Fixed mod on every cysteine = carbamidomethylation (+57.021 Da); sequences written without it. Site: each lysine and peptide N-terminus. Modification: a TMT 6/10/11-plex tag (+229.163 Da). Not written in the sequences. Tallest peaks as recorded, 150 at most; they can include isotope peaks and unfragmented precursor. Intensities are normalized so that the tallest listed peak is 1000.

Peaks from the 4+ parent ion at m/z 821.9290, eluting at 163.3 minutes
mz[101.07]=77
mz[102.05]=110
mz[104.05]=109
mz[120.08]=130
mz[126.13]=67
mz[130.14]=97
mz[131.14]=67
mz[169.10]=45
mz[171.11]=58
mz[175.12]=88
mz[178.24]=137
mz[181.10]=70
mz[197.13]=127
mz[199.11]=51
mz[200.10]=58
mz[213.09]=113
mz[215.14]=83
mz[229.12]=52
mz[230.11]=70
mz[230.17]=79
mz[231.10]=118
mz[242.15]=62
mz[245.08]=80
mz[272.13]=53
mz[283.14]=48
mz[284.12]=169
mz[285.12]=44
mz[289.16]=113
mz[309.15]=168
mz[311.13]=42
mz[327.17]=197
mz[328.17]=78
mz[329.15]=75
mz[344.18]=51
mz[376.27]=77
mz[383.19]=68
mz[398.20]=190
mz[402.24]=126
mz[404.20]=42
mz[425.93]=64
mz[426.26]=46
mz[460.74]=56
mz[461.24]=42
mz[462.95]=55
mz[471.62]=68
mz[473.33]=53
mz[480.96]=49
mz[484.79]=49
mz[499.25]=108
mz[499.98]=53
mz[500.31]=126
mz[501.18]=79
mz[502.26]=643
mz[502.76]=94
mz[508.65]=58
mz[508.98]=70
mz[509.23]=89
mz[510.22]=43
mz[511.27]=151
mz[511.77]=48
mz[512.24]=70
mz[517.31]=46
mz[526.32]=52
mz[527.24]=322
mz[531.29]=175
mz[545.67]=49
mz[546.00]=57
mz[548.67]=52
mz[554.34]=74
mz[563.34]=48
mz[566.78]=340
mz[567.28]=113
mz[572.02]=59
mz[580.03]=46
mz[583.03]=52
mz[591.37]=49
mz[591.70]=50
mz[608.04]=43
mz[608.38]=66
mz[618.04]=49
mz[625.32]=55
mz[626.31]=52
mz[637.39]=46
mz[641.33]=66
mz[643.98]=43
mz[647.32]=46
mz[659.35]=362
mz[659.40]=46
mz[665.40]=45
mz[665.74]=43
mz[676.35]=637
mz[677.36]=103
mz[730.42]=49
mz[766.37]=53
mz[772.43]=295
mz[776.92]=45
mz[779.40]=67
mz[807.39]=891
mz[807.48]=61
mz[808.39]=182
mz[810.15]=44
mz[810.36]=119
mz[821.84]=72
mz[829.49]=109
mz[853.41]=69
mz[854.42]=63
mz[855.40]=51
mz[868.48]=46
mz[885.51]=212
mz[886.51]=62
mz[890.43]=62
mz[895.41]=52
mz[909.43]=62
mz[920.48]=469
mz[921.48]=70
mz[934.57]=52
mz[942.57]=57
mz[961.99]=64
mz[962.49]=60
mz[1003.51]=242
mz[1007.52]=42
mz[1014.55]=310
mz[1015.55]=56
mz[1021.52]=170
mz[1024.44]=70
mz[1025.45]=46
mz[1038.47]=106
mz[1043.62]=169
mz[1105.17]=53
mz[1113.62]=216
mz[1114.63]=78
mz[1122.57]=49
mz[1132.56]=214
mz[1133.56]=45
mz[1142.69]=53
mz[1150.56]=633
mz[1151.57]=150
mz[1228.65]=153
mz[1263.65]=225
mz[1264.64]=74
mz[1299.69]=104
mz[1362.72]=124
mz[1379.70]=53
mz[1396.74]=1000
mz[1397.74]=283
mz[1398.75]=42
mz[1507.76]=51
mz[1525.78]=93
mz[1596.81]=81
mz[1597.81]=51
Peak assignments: y1 +R = 175.12, y2 +N = 289.16, y3 +L = 402.24, y4 +E = 531.29, y5 +Q = 659.35, y6 +L = 772.43, y7 +L = 885.51, y8 +E = 1014.55, y9 +V = 1113.62, y10 +D = 1228.65, y11 +A = 1299.69, y12 +P = 1396.74, y13 +E = 1525.78, y14 +A = 1596.81, y17^2+ +PTQ = 961.99, b4 = 676.35, b5 +M = 807.39, b6 +L = 920.48, b7 +T = 1021.52, b8 +E = 1150.56, b9 +L = 1263.65, b10 +V = 1362.72, y2-NH3 = 272.13, y5-H2O = 641.33, y7-NH3 = 868.48, y12-NH3 = 1379.70, y13-H2O = 1507.76, b7-H2O = 1003.51, b8-H2O = 1132.56, a5 = 779.40, a8 = 1122.57, PA internal = 169.10, PT-CO internal = 171.11, PT-H2O internal = 181.10, VP internal = 197.13, PT internal = 199.11, QA internal = 200.10, TE-H2O internal = 213.09, LT internal = 215.14, VE internal = 229.12, TQ internal = 230.11, TE internal = 231.10, LQ internal = 242.15, PAD internal = 284.12, PTQ-H2O internal = 309.15, QAE-H2O internal = 311.13, PTQ internal = 327.17, QAE internal = 329.15, LTE internal = 344.18, PADV internal = 383.19, PTQA internal = 398.20, PADVE internal = 512.24, PTQAE internal = 527.24, PADVEL internal = 625.32, Q immonium = 101.07, E immonium = 102.05, M immonium = 104.05, cleaved tag = 230.17, reporter ion = 126.13, reporter ion = 130.14, reporter ion = 131.14, PTQ internal isotope = 328.17, b4 isotope = 677.36, b5 isotope = 808.39, y7 isotope = 886.51, b6 isotope = 921.48, y17^2+ isotope = 962.49, y8 isotope = 1015.55, y9 isotope = 1114.63, b8-H2O isotope = 1133.56, b8 isotope = 1151.57, b9 isotope = 1264.64, y12 isotope = 1397.74, y12 2nd isotope = 1398.75, y14 isotope = 1597.81
Shortlist:
#1 VMSEMLTELVPTQAEPADVELLQELNR | almost certain
Elemental formula: C139[13C]4H239N34[15N]O48S2 | Calculated monoisotopic mass: 3283.6883 Da | Error: -0.4 ppm | Intensity explained: 67% | Bond coverage: 21 of 26 | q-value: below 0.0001 | Species: Felis catus | Measured neutral mass: 3283.687 Da | Order not fixed by the main ion series: V1-E4, P11-Q13

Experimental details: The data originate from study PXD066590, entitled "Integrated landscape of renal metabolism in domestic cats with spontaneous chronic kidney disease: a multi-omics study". The sample was obtained from Felis catus. Tissue bead-beaten in RIPA, spiked with beta-lactoglobulin, reduced, alkylated, acetone precipitated, trypsin/Lys-C digested, TMT 6-plex labelled, pooled, RP and SCX cleaned; nanoLC-MS/MS on Orbitrap Fusion Lumos, three injections per TMT set. The sample: material: kidney cortex. Cleavage enzyme: trypsin. Analysis was carried out on Orbitrap Fusion Lumos.